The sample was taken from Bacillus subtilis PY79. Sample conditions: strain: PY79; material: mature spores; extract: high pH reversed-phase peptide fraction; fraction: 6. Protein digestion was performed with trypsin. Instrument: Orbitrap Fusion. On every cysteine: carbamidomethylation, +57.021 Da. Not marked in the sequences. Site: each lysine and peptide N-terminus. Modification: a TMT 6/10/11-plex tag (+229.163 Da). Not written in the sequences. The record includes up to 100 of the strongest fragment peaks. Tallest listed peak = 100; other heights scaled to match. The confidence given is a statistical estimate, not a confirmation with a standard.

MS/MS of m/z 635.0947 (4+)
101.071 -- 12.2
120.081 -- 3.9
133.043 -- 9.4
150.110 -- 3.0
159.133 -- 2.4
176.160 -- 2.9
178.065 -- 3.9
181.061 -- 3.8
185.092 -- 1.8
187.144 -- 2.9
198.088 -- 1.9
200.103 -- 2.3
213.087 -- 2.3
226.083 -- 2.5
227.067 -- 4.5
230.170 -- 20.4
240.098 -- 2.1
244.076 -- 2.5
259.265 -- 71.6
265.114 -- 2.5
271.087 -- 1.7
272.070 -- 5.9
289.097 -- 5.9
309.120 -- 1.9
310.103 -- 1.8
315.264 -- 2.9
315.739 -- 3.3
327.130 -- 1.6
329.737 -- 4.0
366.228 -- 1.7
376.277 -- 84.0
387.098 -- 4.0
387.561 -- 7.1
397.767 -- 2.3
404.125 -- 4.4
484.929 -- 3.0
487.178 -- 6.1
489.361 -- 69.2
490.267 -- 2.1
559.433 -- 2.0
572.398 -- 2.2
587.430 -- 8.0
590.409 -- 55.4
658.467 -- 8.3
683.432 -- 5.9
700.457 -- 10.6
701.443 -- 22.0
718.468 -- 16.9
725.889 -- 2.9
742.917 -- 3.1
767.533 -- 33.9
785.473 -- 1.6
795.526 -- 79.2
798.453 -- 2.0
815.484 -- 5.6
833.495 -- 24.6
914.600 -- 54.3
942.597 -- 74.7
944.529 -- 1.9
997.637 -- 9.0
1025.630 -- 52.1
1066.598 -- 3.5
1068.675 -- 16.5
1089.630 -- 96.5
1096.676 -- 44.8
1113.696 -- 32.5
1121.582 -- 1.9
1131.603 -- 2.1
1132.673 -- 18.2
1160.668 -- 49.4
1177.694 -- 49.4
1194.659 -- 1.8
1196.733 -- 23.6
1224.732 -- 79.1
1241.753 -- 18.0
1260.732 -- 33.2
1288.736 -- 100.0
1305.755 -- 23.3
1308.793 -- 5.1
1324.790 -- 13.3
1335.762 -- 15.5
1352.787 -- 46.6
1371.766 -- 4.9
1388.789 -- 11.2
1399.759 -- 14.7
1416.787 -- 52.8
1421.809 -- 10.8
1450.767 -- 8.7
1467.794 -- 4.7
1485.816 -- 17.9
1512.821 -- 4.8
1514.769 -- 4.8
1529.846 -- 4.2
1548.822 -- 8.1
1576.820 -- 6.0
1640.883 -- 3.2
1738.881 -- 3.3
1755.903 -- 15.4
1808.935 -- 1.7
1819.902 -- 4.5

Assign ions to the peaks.
101.071	immonium Q
120.081	immonium F
133.043	immonium C(cam)
200.103	internal AQ
230.170	whole tag
289.097	internal QC
329.737	b2^2+
376.277	y1
387.561	b6^3+
404.125	internal CQD
489.361	y2
559.433	a1
572.398	y3-18
587.430	b1
590.409	y3
658.467	b2
700.457	y4-18
701.443	y4-17
718.468	y4
767.533	a3
795.526	b3
815.484	y5-18
833.495	y5
914.600	a4
942.597	b4
944.529	y6-17
1025.630	b5-64
1089.630	b5
1096.676	b6-64
1121.582	y7
1132.673	a6
1160.668	b6
1224.732	b7-64
1260.732	a7
1288.736	b7
1352.787	b8-64
1388.789	a8
1399.759	b8-17
1416.787	b8
1512.821	b9-64
1548.822	a9
1576.820	b9
1640.883	b10-64
1755.903	b11-64
1819.902	b11

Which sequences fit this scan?
KAHFM[+15.9949]AQQCQDQTLK
Chance of being right: 99%

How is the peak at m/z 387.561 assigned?
The signal at m/z 387.561 corresponds to b6^3+, namely the first 6 residues (KAHFMA), charge 3+.